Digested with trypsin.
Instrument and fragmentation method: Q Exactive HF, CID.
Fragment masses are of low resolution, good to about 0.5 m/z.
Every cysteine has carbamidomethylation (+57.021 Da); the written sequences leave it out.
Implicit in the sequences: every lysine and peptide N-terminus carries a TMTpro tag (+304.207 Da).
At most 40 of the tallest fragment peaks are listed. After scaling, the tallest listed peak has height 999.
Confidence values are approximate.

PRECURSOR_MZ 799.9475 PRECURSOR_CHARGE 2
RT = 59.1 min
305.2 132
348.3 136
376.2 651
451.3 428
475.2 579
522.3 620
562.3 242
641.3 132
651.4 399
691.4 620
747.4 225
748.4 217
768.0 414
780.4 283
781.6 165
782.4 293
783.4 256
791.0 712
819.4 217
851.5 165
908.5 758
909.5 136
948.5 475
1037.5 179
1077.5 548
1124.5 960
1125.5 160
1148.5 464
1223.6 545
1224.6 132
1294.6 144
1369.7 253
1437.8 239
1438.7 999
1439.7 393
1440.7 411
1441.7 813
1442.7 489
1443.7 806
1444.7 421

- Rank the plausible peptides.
  * AVSEGAEEAK [secure]

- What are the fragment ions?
    1124.5 y8
  908.5 y6
  791.0 precursor-H2O^2+
  376.2 b1
  522.3 y2
  691.4 b4
  475.2 b2
  1077.5 b8
  1223.6 y9
  948.5 b7
  1148.5 b9
  451.3 y1
  651.4 y3
  780.4 y4
  562.3 b3
  819.4 b6
  748.4 b5
  1037.5 y7
  851.5 y5
  1125.5 y8 iso1
  909.5 y6 iso1
  348.3 a1
  1224.6 y9 iso1